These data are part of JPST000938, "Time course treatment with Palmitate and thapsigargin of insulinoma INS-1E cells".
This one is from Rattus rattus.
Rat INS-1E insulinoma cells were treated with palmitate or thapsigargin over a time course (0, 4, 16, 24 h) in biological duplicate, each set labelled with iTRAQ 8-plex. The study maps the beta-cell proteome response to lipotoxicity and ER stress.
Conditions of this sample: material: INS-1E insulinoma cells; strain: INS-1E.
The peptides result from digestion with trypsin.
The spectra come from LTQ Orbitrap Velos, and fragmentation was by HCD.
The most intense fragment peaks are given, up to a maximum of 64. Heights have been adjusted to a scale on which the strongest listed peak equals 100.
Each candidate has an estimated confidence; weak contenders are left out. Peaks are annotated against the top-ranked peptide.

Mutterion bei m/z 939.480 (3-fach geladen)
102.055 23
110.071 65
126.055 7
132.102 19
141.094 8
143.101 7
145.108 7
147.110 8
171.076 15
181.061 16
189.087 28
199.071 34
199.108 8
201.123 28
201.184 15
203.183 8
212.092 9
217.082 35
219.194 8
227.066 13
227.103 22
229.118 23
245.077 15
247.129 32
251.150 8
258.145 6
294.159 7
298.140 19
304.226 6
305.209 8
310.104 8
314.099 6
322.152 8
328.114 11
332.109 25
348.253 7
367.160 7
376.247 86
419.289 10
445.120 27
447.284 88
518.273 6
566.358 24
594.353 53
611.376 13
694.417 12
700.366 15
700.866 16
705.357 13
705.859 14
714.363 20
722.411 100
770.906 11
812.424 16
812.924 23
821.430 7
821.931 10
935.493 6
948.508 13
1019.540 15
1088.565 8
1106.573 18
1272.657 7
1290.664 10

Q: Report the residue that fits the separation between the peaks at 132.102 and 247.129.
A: Observed 115.027, residue mass 115.027, matched to aspartate (D).

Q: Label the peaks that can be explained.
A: 132.102 (y1 +L), 247.129 (y2 +D), 376.247 (b1 +[+304.2054]-A), 447.284 (b2 +A), 594.353 (b3 +F), 722.411 (b4 +Q), 948.508 (b6 +PE), 1019.540 (b7 +A), 1106.573 (b8 +S), 1290.664 (b10 +PS), 714.363 (b11²⁺ +H), 770.906 (b12²⁺ +L), 821.430 (b13²⁺ +T), 229.118 (y2-H2O), 1088.565 (b8-H2O), 1272.657 (b10-H2O), 705.357 (b11-H2O²⁺), 705.859 (b11-NH3²⁺), 812.424 (b13-H2O²⁺), 812.924 (b13-NH3²⁺), 348.253 (a1), 419.289 (a2), 566.358 (a3), 694.417 (a4), 189.087 (internal-ES-CO), 199.071 (internal-ES-H2O), 199.108 (internal-PE-CO), 217.082 (internal-ES), 227.066 (internal-ED-H2O), 227.103 (internal-PE), 245.077 (internal-ED), 251.150 (internal-HL), 258.145 (internal-SGL), 298.140 (internal-PEA), 314.099 (internal-SED-H2O), 322.152 (internal-PSH), 332.109 (internal-SED), 102.055 (imm E), 110.071 (imm H), 305.209 (tag ion), 821.931 (b13²⁺ isotope)

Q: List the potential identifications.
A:
  [+304.2054]-AAFQPEASPSHLTLNSGLVESEDL - near certain

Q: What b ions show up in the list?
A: b1, b2, b3, b4, b6, b7, b8, b10, b11, b12 and b13.

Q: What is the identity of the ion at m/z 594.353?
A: The m/z 594.353 peak is b3, meaning the first 3 residues (AAF), charge 1+.

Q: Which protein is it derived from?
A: Palladin, cytoskeletal associated protein (Palld, A0A8I6ADX4, Rattus norvegicus), residues 1386 to 1409.

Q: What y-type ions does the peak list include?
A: y1 and y2.